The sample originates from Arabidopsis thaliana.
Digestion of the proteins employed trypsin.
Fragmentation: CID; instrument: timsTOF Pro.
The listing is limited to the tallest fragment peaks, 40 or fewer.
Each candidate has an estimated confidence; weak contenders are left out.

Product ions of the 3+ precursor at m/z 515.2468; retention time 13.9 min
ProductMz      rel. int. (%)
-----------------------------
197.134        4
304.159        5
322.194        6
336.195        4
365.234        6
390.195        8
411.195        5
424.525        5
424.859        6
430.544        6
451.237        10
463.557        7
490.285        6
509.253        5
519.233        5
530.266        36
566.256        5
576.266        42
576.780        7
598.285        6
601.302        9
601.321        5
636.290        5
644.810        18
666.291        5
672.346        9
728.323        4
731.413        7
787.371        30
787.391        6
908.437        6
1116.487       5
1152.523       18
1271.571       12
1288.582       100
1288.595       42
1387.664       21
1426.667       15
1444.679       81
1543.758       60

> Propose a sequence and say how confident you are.
VGVHNEEGRDEFR (very strong, 99%)

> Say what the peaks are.
322.19	y(2)
451.24	y(3)
566.26	y(4)
390.20	y(6)(2+)
908.44	y(7)
576.27	y(9)(2+)
1288.58	y(10)
1387.66	y(11)
1444.68	y(12)
1271.57	y(10)-NH3
636.29	y(10)-NH3(2+)
1426.67	y(12)-H2O
509.25	precursor-H2O(3+)

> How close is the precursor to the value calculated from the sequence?
Calculated m/z 515.2464 implies an error of +0.7 ppm.

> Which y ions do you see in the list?
y2, y3, y4, y6, y7, y9, y10, y11 and y12.

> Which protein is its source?
Nitrilase 1 (NIT1, P32961), residues 81 to 93 (shared; other genes: 9).

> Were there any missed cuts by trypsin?
The enzyme failed to cut after R9, giving a count of 1.